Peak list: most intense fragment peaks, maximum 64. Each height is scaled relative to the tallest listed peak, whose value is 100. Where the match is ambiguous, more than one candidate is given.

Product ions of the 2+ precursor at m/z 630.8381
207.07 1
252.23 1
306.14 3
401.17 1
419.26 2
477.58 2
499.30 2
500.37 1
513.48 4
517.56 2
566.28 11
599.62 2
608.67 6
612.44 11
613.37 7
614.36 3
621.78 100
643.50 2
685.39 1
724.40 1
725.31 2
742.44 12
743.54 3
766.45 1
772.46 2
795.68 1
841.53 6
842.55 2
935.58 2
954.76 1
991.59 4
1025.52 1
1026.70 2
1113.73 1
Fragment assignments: 252.23 y2, 566.28 y9++, 621.78 precursor-H2O++, 643.50 y5, 766.45 b6-H2O, 991.59 b8-H2O
Candidate sequences: {"EPVYER[Label:13C(6)15N(4)]PQPK[Label:13C(6)15N(2)]": "98%"}
Error: -1.0 ppm; Explained intensity: 59%; Cleavages seen: 3 of 9; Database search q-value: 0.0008; Protein match: Uncharacterized protein (NWMN_0969, A0A0H3KFQ4); Species: Staphylococcus aureus; Stretches of unproven order: P2-E5, R6-Q8, P9-K10

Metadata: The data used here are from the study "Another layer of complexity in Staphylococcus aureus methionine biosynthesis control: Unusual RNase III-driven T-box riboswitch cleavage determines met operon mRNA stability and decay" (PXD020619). The biological material was derived from Staphylococcus aureus subsp. aureus str. Newman. Conditions of this sample: strain: Newman; material: cells; medium: chemically defined medium without methionine; treatment: methionine addition after methionine deprivation; dose: 10 mM methionine. Digestion protease: trypsin. Fragment m/z values are accurate only to about 0.5.